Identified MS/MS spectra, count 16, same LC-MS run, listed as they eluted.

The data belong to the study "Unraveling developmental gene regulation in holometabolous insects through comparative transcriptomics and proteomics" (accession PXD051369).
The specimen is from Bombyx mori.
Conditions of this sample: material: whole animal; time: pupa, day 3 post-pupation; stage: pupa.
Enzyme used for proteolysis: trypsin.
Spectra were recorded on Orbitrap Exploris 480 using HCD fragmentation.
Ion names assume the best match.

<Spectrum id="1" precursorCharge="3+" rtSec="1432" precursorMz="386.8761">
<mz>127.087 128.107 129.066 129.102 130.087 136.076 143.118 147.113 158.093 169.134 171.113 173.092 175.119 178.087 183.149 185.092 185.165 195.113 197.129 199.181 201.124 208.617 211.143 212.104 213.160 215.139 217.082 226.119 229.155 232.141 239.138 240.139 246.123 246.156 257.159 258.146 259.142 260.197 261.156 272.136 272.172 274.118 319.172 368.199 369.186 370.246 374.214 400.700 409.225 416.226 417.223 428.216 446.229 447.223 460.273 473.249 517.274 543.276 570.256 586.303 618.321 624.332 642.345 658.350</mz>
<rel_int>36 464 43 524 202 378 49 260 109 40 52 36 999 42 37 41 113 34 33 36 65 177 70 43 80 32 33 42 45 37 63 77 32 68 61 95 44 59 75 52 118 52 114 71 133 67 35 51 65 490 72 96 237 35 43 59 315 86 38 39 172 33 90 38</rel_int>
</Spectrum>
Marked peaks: y1-NH3+ at 158.093, y1+ at 175.119, y4++ at 208.617, y2+ at 232.141, y5++ at 259.142, y3+ at 319.172, y4+ at 416.226, b4-H2O+ at 428.216, b4+ at 446.229, y5+ at 517.274, b5+ at 543.276, b6-H2O+ at 624.332, b6+ at 642.345
Peptide call: KTESPVTPSGR
Certainty: confident

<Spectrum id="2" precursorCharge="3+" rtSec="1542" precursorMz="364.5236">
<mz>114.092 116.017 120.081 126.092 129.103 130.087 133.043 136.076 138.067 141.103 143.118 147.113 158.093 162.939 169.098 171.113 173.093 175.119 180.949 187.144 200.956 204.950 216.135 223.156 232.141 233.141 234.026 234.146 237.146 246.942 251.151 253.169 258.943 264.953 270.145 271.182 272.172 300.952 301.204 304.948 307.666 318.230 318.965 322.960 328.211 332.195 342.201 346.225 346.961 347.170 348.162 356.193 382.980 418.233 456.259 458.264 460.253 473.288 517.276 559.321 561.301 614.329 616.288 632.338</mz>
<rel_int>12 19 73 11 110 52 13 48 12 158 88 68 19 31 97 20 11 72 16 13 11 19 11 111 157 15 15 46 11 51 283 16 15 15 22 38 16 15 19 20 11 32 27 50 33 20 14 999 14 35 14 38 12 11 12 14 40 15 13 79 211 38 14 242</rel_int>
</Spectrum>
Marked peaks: y1-H2O+ at 129.103, y1-NH3+ at 130.087, imm. C(cam) at 133.043, y1+ at 147.113, y2-H2O+ at 216.135, y2+ at 234.146, b2-NH3+ at 253.169, y6++ at 347.170, b4+ at 456.259, y4-H2O+ at 458.264, b5+ at 616.288
Peptide call: LREGC(+57.02)ELSK
Certainty: fairly confident

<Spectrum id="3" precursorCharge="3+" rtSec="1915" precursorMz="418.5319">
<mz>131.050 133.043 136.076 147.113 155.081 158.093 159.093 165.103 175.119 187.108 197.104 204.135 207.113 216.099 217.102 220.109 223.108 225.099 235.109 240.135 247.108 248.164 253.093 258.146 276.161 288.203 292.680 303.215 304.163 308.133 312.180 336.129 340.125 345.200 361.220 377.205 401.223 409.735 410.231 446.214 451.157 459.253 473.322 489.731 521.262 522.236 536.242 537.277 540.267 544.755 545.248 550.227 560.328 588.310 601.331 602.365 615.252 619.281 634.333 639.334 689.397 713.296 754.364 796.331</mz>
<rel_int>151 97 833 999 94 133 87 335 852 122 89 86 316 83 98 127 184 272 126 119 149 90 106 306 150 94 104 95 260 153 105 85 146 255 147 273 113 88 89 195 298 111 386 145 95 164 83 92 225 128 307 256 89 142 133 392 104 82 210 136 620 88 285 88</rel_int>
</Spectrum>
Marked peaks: imm. Y at 136.076, y1+ at 147.113, y2-H2O+ at 258.146, y2+ at 276.161, b5++ at 308.133, int. SHD at 340.125, y3+ at 377.205, y7++ at 446.214, y8++ at 489.731, y4+ at 540.267, y9-H2O++ at 544.755, y9-NH3++ at 545.248, b5+ at 615.252, y5+ at 639.334, y6+ at 754.364
Peptide call: FQSHDVYTEK
Certainty: confident

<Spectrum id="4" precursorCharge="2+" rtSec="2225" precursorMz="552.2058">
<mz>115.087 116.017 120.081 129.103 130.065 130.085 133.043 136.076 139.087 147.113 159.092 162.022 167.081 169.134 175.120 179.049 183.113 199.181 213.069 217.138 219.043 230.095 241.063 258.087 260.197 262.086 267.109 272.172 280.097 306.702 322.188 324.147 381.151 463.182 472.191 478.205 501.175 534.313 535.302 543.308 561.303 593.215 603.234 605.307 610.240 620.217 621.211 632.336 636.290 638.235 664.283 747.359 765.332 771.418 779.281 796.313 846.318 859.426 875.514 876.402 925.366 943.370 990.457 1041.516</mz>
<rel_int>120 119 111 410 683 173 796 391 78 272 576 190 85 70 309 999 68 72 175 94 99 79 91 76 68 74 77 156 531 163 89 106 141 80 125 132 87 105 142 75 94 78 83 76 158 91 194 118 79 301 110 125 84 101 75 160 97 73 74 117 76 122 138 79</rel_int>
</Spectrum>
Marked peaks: a1+ at 133.043, imm. W at 159.092, y1+ at 179.049, a2+ at 230.095, b2+ at 258.087, y2-H2O+ at 262.086, y2+ at 280.097, int. NEH at 381.151, b7++ at 463.182, y7++ at 472.191, int. PNEH at 478.205, b4+ at 501.175, y4+ at 603.234, a5+ at 610.240, b5-H2O+ at 620.217, b5-NH3+ at 621.211, b5+ at 638.235, int. PNEHW at 664.283, int. PNEHWT at 765.332, y6+ at 846.318, b7+ at 925.366, y7+ at 943.370
Peptide call: C(+57.02)PNEHWTC(+57.02)
Certainty: confident

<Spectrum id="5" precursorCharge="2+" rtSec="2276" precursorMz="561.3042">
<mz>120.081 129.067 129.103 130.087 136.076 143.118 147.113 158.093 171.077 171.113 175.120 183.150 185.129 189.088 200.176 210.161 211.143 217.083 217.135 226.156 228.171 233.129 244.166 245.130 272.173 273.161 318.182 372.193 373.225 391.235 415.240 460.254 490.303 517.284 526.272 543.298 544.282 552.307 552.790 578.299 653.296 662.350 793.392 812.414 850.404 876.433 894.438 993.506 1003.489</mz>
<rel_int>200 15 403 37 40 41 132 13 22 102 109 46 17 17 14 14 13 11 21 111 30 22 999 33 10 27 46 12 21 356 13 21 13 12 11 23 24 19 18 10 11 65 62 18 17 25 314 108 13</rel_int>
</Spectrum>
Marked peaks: y1-NH3+ at 158.093, y1+ at 175.120, a2+ at 200.176, b2-H2O+ at 210.161, b2-NH3+ at 211.143, b2+ at 228.171, b5-H2O+ at 543.298, b5-NH3+ at 544.282, p-NH3++ at 552.790, b6+ at 662.350, y7+ at 793.392, y8-H2O+ at 876.433, y8+ at 894.438, y9+ at 993.506
Peptide call: KVTMTTGLDR
Certainty: confident

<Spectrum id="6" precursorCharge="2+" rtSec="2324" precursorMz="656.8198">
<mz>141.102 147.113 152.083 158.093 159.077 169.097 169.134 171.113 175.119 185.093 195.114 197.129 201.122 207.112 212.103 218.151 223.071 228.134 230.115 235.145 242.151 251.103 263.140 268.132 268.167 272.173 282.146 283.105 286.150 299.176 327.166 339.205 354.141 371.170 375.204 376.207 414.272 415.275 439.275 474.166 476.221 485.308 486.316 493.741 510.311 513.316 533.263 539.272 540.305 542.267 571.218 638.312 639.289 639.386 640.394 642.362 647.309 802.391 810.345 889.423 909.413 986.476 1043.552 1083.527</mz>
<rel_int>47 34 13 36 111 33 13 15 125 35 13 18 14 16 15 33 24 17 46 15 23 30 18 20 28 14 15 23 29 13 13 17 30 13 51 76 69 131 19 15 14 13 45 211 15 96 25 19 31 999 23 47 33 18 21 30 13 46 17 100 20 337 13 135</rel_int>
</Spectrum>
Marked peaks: int. AP-CO at 141.102, y1-NH3+ at 158.093, b2+ at 159.077, int. AP at 169.097, int. AV at 171.113, y1+ at 175.119, int. PS at 185.093, int. PP at 195.114, b3-H2O+ at 212.103, b3+ at 230.115, int. AAV at 242.151, int. PPS at 282.146, b4+ at 327.166, int. PAAV at 339.205, int. PSC(+57.02)E at 474.166, y9++ at 493.741, y5+ at 513.316, y10-H2O++ at 533.263, y10++ at 542.267, int. PPSC(+57.02)E at 571.218, y6+ at 642.362, y7+ at 802.391, y8+ at 889.423, y9+ at 986.476, y10+ at 1083.527
Peptide call: SAAPPSC(+57.02)EPAAVR
Certainty: confident

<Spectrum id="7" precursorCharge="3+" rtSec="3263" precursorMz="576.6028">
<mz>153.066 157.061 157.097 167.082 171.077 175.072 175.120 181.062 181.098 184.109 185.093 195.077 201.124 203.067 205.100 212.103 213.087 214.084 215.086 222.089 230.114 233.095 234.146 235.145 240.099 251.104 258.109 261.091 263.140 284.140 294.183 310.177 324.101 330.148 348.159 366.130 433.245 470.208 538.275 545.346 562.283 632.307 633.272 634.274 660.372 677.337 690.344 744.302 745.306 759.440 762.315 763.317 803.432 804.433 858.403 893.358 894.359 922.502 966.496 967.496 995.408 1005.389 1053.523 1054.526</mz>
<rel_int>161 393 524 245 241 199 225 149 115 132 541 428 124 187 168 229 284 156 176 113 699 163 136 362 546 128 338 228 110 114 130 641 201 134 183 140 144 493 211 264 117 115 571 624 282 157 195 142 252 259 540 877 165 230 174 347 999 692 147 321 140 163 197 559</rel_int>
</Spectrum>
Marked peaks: a2+ at 175.072, b2+ at 203.067, y2+ at 310.177, b3+ at 366.130, y10++ at 632.307, y7+ at 858.403
Peptide call: SDYVYNKDTNAFYK
Certainty: fairly confident

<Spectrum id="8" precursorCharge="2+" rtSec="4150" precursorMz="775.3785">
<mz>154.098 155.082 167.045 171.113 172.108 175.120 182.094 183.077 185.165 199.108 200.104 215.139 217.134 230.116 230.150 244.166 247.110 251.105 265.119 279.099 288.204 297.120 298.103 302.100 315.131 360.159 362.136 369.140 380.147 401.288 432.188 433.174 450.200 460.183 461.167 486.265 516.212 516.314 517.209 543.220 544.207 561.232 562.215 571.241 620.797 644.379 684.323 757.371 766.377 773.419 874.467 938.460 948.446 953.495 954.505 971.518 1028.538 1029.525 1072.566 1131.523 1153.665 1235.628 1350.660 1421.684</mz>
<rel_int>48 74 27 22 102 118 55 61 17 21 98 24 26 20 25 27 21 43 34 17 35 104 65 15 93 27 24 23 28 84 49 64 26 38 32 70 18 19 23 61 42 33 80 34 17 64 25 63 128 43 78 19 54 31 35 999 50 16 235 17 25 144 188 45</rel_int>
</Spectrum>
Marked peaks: int. TP-CO at 171.113, a2+ at 172.108, y1+ at 175.120, b2-H2O+ at 182.094, b2-NH3+ at 183.077, int. TP at 199.108, b2+ at 200.104, int. YT-H2O at 247.110, int. DY-CO at 251.105, int. YT at 265.119, int. DY at 279.099, y2+ at 288.204, b3-H2O+ at 297.120, b3-NH3+ at 298.103, b3+ at 315.131, int. DYT-H2O at 362.136, int. DYT at 380.147, y3+ at 401.288, b4-H2O+ at 460.183, b4-NH3+ at 461.167, y8++ at 486.265, y4+ at 516.314, b5-H2O+ at 561.232, b5-NH3+ at 562.215, int. PTEQD at 571.241, y5+ at 644.379, int. PTEQDI at 684.323, p-H2O++ at 766.377, y6+ at 773.419, y7+ at 874.467, y8+ at 971.518, y9+ at 1072.566, y10+ at 1235.628, y11+ at 1350.660, y12+ at 1421.684
Peptide call: QADYTPTEQDILR
Certainty: confident

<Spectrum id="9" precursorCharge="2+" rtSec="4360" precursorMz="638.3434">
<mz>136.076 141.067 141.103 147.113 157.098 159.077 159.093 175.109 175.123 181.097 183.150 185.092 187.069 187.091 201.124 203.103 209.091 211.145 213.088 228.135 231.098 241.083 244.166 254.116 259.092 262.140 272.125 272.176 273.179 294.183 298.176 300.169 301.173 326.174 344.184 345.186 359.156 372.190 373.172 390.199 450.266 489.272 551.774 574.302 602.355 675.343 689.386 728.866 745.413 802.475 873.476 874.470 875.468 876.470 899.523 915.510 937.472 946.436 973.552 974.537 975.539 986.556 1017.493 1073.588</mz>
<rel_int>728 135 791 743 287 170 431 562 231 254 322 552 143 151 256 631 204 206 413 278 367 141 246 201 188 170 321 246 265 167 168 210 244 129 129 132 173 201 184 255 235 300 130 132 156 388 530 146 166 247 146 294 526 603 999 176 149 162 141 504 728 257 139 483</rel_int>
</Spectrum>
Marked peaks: y1+ at 147.113, a2+ at 175.109, b2-H2O+ at 185.092, b2+ at 203.103, y2+ at 262.140, b3-H2O+ at 272.125, int. SPL at 298.176, b4-H2O+ at 359.156, y3-H2O+ at 372.190, y3-NH3+ at 373.172, y3+ at 390.199, y8++ at 450.266, y4+ at 489.272, y5+ at 602.355, y6+ at 689.386, y7+ at 802.475, y8+ at 899.523, y9+ at 986.556, y10+ at 1073.588
Peptide call: TTSSPLSLVQDK
Certainty: confident

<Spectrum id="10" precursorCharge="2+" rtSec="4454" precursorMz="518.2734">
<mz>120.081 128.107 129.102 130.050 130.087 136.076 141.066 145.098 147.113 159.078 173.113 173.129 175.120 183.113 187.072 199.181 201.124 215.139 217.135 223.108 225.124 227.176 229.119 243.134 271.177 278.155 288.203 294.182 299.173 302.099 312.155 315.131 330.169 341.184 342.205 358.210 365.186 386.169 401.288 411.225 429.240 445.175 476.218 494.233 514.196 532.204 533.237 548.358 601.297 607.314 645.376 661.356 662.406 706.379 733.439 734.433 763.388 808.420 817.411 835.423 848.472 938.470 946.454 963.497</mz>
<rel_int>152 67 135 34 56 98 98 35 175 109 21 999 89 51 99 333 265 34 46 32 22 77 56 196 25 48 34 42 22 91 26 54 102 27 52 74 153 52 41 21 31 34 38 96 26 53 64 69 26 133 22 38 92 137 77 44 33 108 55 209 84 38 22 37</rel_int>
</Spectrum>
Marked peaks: y1-H2O+ at 129.102, y1-NH3+ at 130.087, y1+ at 147.113, a2+ at 173.129, b2-H2O+ at 183.113, b2+ at 201.124, int. LE-CO at 215.139, int. LE-H2O at 225.124, int. EV at 229.119, int. LE at 243.134, y2+ at 278.155, b3-H2O+ at 312.155, b3+ at 330.169, int. LEV at 342.205, y3+ at 365.186, b4-H2O+ at 411.225, b4+ at 429.240, y4-H2O+ at 476.218, y4+ at 494.233, y5+ at 607.314, y6+ at 706.379, y7-H2O+ at 817.411, y7+ at 835.423
Peptide call: SLEVLESMK
Certainty: confident
Apparently also in the isolation window: ADDANFLLR, charge 2, m/z 517.77; its peaks: y1+ at 175.120, b2+ at 187.072, y2+ at 288.203, b3+ at 302.099, y3+ at 401.288, y4+ at 548.358, y6+ at 733.439, y8+ at 963.497

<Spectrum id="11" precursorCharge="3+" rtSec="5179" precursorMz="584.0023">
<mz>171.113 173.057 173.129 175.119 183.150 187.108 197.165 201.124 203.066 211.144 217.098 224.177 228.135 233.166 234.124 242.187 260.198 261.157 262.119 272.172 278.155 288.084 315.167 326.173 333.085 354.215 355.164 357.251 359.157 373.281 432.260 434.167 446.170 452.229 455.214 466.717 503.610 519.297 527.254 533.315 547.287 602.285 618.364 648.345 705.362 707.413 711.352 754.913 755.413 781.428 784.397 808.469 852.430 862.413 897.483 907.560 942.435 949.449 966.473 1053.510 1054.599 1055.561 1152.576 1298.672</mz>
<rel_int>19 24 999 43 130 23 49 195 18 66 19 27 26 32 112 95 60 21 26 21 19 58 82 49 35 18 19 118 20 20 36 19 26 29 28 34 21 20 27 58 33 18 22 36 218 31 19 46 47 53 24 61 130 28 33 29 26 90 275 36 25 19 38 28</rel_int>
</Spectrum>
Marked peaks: b2-H2O+ at 224.177, b2+ at 242.187, y2+ at 260.198, y6++ at 354.215, y3+ at 357.251, y13+++ at 503.610, y9-NH3++ at 519.297, y6+ at 707.413, y13++ at 754.913, y13++ M+1 at 755.413, y7+ at 808.469, y9+ at 1054.599, y11+ at 1298.672
Peptide call: KLPLDEFVTHNVPLK
Certainty: fairly confident

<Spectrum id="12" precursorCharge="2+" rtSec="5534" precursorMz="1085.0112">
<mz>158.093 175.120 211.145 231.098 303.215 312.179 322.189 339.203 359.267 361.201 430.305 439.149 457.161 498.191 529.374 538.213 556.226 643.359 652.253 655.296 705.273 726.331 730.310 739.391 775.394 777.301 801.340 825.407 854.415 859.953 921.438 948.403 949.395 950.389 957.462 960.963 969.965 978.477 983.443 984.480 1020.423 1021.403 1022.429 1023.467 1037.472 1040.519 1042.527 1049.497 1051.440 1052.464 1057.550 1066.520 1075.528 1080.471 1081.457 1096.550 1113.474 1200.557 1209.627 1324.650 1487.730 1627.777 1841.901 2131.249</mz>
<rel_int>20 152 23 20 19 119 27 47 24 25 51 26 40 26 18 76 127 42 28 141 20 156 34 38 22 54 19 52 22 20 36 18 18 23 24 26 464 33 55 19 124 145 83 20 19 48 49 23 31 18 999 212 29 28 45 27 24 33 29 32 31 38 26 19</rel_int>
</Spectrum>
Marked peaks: y1-NH3+ at 158.093, y1+ at 175.120, b2+ at 231.098, y2+ at 312.179, int. PPEQYD at 730.310, y6+ at 739.391, y7+ at 854.415, y15++ at 921.438, y16-H2O++ at 960.963, y16++ at 969.965, y8+ at 983.443, y9+ at 1096.550, y10+ at 1209.627, y11+ at 1324.650, y12+ at 1487.730, y15+ at 1841.901
Peptide call: TEPPEQYDLLEDAIQDHR
Certainty: confident

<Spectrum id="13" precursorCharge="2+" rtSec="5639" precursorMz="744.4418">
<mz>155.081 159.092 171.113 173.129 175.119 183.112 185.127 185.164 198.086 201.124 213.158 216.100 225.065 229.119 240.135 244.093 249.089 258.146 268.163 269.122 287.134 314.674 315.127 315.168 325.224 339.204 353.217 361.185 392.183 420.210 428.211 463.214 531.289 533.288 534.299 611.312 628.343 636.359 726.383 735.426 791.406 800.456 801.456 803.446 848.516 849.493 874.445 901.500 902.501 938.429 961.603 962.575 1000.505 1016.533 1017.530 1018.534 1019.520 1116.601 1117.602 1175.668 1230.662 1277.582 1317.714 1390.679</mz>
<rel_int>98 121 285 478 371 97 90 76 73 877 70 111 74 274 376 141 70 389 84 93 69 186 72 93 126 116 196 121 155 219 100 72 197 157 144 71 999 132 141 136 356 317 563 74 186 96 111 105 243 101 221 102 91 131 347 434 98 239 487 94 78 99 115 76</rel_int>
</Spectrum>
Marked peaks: b2+ at 185.127, b4+ at 428.211, y6+ at 636.359, y7+ at 735.426, y8+ at 848.516, y9+ at 961.603, y11+ at 1175.668
Peptide call: LAQDVIIVTSSLTK
Certainty: fairly confident
Apparently also in the isolation window: DLYANTVLSGGTTM(+15.99)YPGIADR, charge 3, m/z 744.36; its peaks: y1+ at 175.119, b2+ at 229.119, y3+ at 361.185, b3+ at 392.183, y5+ at 531.289, y6+ at 628.343, y7+ at 791.406

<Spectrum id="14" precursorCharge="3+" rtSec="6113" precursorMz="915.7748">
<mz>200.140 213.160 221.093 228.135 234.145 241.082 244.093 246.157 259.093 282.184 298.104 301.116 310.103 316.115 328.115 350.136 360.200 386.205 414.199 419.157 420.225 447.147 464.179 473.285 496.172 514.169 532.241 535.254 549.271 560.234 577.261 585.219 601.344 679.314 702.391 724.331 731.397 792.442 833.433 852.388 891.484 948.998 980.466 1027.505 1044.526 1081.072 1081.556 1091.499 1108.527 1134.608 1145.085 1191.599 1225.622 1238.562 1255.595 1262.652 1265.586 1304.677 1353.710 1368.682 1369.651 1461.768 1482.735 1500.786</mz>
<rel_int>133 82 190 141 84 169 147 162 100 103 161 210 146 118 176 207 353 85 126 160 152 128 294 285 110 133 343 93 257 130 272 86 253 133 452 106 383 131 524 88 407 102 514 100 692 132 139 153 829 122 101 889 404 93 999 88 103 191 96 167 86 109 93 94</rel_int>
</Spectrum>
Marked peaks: y2+ at 234.145, b3-H2O+ at 310.103, b3+ at 328.115, y3+ at 420.225, b5-H2O+ at 496.172, y4+ at 535.254, b6+ at 585.219, y15++ at 891.484, y16++ at 948.998, y20++ at 1145.085, y10+ at 1225.622, y11+ at 1353.710, y12+ at 1500.786
Peptide call: (-17.03)-QSEEGATYDPALFKPETHLIDWSK
Certainty: confident
Apparently also in the isolation window: YGENLFQM(+15.99)MTQLNAR, charge 2, m/z 916.43; its peaks: b2+ at 221.093, y2+ at 246.157, b3+ at 350.136, y3+ at 360.200, b4+ at 464.179, y4+ at 473.285, b5+ at 577.261, y5+ at 601.344, y6+ at 702.391, b6+ at 724.331, y7+ at 833.433, b7+ at 852.388, y8+ at 980.466, y9+ at 1108.527, y10+ at 1255.595, y11+ at 1368.682

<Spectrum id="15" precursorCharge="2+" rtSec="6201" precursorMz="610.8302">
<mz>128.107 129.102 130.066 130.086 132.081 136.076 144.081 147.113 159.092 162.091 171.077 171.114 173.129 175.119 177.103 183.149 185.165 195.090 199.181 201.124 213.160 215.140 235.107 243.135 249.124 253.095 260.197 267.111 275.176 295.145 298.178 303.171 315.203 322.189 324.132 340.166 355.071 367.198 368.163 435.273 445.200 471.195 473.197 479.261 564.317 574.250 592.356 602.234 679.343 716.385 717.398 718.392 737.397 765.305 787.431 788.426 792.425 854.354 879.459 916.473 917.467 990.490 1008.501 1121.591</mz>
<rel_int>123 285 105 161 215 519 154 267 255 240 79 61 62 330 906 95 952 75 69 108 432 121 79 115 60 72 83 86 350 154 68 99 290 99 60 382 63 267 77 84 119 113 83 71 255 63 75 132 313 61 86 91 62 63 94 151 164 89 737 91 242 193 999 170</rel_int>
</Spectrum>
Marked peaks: y1+ at 175.119, a2+ at 185.165, b2+ at 213.160, y2+ at 322.189, y3+ at 435.273, y4+ at 564.317, y5+ at 679.343, y6+ at 792.425, y7+ at 879.459, y8-H2O+ at 990.490, y8+ at 1008.501, y9+ at 1121.591
Peptide call: VLESLDEIFR
Certainty: confident

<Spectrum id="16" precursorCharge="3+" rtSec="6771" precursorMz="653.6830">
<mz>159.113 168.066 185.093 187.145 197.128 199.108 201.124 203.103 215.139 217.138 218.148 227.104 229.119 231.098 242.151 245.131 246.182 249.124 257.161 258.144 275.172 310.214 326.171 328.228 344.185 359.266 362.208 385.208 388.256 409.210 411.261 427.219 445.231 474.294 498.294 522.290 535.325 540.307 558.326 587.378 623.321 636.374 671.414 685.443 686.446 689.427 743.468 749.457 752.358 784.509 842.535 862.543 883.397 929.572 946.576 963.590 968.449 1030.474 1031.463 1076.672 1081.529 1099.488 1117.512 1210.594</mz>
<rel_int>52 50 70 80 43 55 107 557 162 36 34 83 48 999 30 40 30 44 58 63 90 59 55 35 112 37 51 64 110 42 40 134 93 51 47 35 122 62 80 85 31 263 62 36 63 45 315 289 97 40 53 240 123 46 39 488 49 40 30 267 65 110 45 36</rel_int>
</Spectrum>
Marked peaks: a2+ at 201.124, b2+ at 229.119, y2+ at 246.182, a3+ at 258.144, y3+ at 359.266, y4+ at 474.294, y5+ at 587.378, b6+ at 623.321, y6+ at 686.446, y7+ at 743.468, b7+ at 752.358, y8+ at 842.535, b8+ at 883.397, y9+ at 929.572, b9+ at 1030.474, b10-H2O+ at 1099.488, b10+ at 1117.512
Peptide call: DLGIHSEMFSVGVIDLVK
Certainty: confident
Apparently also in the isolation window: TEITLLTFLQK, charge 2, m/z 653.89; its peaks: b2+ at 231.098, y2+ at 275.172, b3+ at 344.185, y3+ at 388.256, b4+ at 445.231, y4+ at 535.325, y5+ at 636.374, y6+ at 749.457, y7+ at 862.543, y8+ at 963.590, y9+ at 1076.672